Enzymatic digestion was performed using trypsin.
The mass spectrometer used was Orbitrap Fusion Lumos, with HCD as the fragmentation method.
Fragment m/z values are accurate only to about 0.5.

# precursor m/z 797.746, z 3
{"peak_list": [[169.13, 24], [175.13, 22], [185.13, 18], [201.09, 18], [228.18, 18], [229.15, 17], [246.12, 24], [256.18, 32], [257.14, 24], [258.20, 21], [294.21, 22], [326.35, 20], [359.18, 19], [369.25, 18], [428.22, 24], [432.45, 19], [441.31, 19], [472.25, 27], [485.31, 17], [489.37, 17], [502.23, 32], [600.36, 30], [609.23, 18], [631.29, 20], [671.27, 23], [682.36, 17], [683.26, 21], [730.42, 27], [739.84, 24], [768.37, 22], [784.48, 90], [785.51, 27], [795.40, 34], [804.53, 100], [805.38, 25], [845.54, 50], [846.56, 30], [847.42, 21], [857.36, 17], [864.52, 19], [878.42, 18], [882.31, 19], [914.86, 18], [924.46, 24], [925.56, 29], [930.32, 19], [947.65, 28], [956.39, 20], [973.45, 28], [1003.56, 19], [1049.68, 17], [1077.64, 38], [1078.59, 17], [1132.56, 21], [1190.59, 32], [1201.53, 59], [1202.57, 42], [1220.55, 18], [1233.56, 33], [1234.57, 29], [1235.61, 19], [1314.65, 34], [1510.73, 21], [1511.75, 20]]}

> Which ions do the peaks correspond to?
185.13 (b2) | 428.22 (b4) | 441.31 (b8^2+) | 485.31 (y4-17) | 502.23 (y4) | 631.29 (y5) | 671.27 (b6) | 730.42 (y6) | 784.48 (b7) | 785.51 (b7 iso1) | 795.40 (y13-18^2+) | 804.53 (y13^2+) | 845.54 (y7) | 846.56 (y7 iso1) | 864.52 (b8-17) | 973.45 (y8) | 1077.64 (b10) | 1078.59 (b10 iso1) | 1190.59 (b11) | 1201.53 (y9) | 1202.57 (y9 iso1) | 1314.65 (y10) | 1510.73 (y12) | 1511.75 (y12 iso1)

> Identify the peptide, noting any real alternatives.
ALKDENLPPVIC[Nethylmaleimide]QDVENLQK
Confidence in the match: confident
Competing matches: n/a

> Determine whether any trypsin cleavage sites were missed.
Cleavage did not occur after K3; the total is 1.

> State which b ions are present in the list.
b2, b4, b6, b7, b8, b10 and b11.

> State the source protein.
Nucleoporin p58/p45 (NUP58, Q9BVL2, Homo sapiens), residues 241 to 260; the same sequence is also encoded elsewhere (other genes: 3).